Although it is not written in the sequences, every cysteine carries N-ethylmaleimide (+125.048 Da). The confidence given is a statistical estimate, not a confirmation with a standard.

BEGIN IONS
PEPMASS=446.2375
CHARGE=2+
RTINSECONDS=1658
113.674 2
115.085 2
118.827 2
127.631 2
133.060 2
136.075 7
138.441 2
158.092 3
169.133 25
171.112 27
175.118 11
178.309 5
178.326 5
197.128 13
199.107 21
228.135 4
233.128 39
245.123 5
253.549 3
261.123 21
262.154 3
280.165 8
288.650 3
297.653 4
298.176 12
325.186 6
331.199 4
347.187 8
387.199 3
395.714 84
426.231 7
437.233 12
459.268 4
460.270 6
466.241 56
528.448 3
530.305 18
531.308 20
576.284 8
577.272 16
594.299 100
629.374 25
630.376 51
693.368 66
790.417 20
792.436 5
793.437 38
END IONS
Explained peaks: 175.118 is y1, 262.154 is y2, 466.241 is y4, 594.299 is y5, 297.653 is y5++, 693.368 is y6, 347.187 is y6++, 790.417 is y7, 395.714 is y7++, 199.107 is b2, 298.176 is b3, 426.231 is b4, 158.092 is y1-NH3, 245.123 is y2-NH3, 576.284 is y5-H2O, 577.272 is y5-NH3, 288.650 is y5-H2O++, 387.199 is y7-NH3++, 280.165 is b3-H2O, 171.112 is a2, 437.233 is p-H2O++, 169.133 is int(PV-CO), 197.128 is int(PV), 228.135 is int(VQ), 325.186 is int(PVQ)
Best hit: TPVQGFSR
Confidence: firm
PTMs: none
Theoretical neutral mass: 890.4610 Da
Error: -0.6 ppm
Observed mass: 890.460 Da
Order not fixed by the main ion series: G5-F6

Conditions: Species in the dataset: Yarrowia lipolytica and Rhodotorula toruloides. Conditions of this sample: strain: IFO0880; material: cells; method: label-free data-dependent acquisition, Orbitrap Fusion Lumos. The protease used was trypsin. Dissociation method: HCD.